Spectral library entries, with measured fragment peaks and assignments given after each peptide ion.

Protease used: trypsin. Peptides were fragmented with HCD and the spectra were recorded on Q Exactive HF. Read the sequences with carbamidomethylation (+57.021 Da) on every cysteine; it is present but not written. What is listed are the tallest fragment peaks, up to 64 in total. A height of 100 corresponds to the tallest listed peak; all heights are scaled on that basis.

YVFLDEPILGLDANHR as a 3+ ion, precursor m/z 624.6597
120.081 <35> = imm. F | 133.827 <5> | 136.076 <81> = imm. Y | 139.049 <5> | 142.110 <53>
145.659 <5> | 170.105 <20> | 173.129 <52> | 175.119 <27> = y1 | 183.150 <34> = internal PI-28
201.124 <5> | 211.144 <18> = internal PI | 215.213 <4> | 233.165 <22> = internal FL-28 | 235.144 <100> = a2
245.078 <6> = internal DE | 261.158 <9> = internal FL | 263.138 <39> = b2 | 302.077 <28> | 306.158 <7>
331.168 <5> | 356.223 <5> | 376.187 <18> = internal FLD | 403.157 <6> | 419.241 <28>
455.218 <5> | 496.690 <7> | 497.260 <10> = y4 | 553.307 <24> = y10^2 | 565.272 <6>
581.242 <8> | 582.306 <73> | 612.282 <10> = y5 | 636.202 <6> | 681.374 <16>
691.383 <5> | 707.353 <5> = y6-18 | 725.359 <6> = y6 | 749.285 <7> | 782.389 <50> = y7
795.414 <10> | 827.878 <6> | 836.880 <26> | 895.471 <29> = y8 | 1091.421 <6>
1105.624 <35> | 1106.592 <6> | 1766.259 <6>
Conf.: very high

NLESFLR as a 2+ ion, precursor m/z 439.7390
112.087 <2> = imm. R-17 | 120.081 <11> = imm. F | 141.102 <4> | 155.118 <14> | 175.119 <15> = y1
183.113 <25> | 183.128 <3> | 196.014 <3> | 200.120 <5> | 200.139 <99> = a2
201.123 <5> | 210.033 <3> | 211.107 <5> = b2-17 | 215.138 <4> = internal LE-28 | 228.134 <21> = b2
238.029 <3> | 243.136 <3> = internal LE | 271.176 <3> = y2-17 | 272.034 <5> | 288.203 <5> = y2
302.086 <18> | 322.143 <3> | 357.175 <3> = b3 | 361.042 <3> | 379.046 <3>
421.832 <5> | 422.711 <8> | 435.270 <11> = y3 | 522.303 <52> = y4 | 633.336 <18> = y5-18
651.346 <100> = y5 | 764.432 <10> = y6 | 774.413 <15>
Conf.: very high